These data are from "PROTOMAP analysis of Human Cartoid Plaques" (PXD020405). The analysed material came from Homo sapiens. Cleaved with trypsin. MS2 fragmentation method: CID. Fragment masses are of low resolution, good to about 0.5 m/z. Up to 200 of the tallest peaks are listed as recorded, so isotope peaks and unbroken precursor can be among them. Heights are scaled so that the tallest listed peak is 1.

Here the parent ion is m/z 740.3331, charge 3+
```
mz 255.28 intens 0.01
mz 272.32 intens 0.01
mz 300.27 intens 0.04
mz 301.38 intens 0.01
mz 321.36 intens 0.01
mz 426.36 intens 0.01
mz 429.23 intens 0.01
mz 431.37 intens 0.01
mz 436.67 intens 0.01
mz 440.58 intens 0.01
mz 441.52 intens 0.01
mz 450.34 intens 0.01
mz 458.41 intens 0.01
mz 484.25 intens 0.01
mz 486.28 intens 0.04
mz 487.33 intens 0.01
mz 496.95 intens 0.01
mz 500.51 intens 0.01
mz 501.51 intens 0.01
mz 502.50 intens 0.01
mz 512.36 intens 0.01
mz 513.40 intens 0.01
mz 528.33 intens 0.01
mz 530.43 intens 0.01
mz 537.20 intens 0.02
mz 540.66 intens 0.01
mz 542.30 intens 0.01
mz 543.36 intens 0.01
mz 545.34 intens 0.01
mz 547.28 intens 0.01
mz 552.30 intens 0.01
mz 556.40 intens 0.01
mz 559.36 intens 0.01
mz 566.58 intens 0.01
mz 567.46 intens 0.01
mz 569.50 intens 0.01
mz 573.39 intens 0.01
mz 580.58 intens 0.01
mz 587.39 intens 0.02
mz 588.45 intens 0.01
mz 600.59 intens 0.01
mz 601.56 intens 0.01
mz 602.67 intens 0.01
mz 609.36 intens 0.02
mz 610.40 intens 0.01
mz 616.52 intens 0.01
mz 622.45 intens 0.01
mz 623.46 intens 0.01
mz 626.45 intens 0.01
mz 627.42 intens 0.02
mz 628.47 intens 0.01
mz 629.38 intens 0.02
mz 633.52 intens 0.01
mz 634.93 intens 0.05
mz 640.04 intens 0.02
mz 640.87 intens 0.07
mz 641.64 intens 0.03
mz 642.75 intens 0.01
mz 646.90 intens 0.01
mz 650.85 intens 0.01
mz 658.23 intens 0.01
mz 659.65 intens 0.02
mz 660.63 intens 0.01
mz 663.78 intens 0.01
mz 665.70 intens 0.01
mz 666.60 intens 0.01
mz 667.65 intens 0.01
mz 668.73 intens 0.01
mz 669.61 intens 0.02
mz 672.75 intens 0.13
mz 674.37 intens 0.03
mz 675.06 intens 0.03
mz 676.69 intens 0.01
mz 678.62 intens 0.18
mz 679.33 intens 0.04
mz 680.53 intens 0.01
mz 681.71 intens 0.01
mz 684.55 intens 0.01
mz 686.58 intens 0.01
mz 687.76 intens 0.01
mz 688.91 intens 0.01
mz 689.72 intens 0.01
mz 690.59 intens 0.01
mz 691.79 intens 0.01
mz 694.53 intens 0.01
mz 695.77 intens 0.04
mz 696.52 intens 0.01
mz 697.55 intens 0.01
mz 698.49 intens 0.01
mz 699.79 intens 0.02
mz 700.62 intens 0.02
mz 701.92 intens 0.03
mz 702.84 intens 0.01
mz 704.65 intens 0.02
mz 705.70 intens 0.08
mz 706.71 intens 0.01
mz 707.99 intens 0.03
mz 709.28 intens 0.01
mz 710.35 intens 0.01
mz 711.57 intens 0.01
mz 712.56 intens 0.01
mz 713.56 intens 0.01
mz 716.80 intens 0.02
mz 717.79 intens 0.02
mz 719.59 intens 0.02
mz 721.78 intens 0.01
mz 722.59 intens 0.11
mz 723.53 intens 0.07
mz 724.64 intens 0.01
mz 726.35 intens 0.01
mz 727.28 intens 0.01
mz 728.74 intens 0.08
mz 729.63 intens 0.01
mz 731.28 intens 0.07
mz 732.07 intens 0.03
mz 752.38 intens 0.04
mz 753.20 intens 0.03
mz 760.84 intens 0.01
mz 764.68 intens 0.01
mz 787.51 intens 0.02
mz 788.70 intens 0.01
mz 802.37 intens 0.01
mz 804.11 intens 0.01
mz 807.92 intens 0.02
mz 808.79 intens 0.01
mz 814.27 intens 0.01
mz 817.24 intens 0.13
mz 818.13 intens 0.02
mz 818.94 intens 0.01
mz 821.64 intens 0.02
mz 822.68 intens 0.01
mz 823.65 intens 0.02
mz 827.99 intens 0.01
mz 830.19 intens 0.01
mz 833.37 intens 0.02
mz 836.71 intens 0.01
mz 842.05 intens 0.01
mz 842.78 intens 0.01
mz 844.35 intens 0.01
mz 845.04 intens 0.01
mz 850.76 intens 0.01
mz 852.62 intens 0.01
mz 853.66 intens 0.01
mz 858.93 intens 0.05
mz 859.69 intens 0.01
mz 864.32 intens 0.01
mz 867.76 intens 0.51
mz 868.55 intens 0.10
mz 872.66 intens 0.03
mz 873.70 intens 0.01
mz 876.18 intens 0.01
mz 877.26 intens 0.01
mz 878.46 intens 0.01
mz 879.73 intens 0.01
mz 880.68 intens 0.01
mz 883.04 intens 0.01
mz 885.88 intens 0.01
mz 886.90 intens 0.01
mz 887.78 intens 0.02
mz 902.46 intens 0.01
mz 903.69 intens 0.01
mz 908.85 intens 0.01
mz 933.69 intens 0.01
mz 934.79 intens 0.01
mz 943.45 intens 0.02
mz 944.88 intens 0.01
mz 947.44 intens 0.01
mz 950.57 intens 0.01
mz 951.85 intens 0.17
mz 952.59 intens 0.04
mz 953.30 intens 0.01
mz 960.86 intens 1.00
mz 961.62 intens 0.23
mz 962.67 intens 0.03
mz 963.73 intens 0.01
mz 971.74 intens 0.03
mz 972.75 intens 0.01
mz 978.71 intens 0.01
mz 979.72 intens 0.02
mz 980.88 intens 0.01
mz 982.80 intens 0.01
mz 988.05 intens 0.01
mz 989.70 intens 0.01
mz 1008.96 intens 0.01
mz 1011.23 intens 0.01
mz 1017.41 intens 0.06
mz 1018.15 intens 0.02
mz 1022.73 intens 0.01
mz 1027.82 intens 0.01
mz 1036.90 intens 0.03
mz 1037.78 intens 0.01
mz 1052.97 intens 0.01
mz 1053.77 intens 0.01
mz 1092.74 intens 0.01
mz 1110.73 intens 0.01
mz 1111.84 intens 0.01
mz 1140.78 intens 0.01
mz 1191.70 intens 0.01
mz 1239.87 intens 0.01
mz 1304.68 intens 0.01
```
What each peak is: y4 = 537.20 | y6 = 787.51 | y11++ = 674.37 | y12++ = 752.38 | y13++ = 817.24 | y14++ = 867.76 | y15++ = 960.86 | y15+++ = 640.87 | y16+++ = 678.62 | b3 = 300.27 | b4 = 486.28 | b7 = 872.66 | b17++ = 1036.90 | b8-NH3 = 952.59 | b12-H2O++ = 707.99 | y16-H2O+++ or y16-NH3+++ = 672.75 | b4 13C = 487.33 | y6 13C = 788.70 | b7 13C = 873.70
Proposed sequence: DAIWTERPFNSDSYSEC(+71.04)K, probability 70%
Neutral mass: 2217.977 Da